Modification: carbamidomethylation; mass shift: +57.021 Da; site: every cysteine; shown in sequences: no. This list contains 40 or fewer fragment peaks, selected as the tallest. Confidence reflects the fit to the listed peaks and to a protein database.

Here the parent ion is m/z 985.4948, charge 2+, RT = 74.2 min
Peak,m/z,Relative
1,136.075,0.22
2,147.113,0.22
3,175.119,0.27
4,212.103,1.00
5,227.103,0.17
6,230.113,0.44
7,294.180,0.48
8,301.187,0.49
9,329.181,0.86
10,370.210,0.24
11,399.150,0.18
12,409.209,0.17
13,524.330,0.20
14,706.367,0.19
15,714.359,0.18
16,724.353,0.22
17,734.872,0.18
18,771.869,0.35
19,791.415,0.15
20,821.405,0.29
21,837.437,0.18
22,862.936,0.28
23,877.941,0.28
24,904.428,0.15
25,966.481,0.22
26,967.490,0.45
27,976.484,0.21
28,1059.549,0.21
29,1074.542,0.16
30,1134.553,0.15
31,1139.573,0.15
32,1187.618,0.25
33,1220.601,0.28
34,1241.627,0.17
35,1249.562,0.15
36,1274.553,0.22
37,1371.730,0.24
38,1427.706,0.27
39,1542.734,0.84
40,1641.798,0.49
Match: GTAVVN[+0.9840]GEFKELSLDDFK (99%)
PTMs: deamidation on N6
Molecular formula: C88H136N20O31
Share of listed intensity explained: 60%
Backbone bonds with an ion: 11 of 17
Ion assignments: 147.113 y1 | 212.103 b3-H2O | 230.113 b3 | 294.180 y2 | 301.187 a4 | 329.181 b4 | 409.209 y3 | 714.359 y12^2 | 724.353 y6 | 771.869 y13^2 | 821.405 y14^2 | 837.437 y7 | 966.481 y8 | 976.484 parent-H2O^2 | 1241.627 y10 | 1427.706 y12 | 1542.734 y13 | 1641.798 y14

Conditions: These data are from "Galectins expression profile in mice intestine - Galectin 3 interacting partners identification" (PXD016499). Derived from Mus musculus. Experimental condition: strain: C57BL/6; material: jejunum enterocytes. The digesting enzyme was trypsin. Precursor fragmentation: HCD.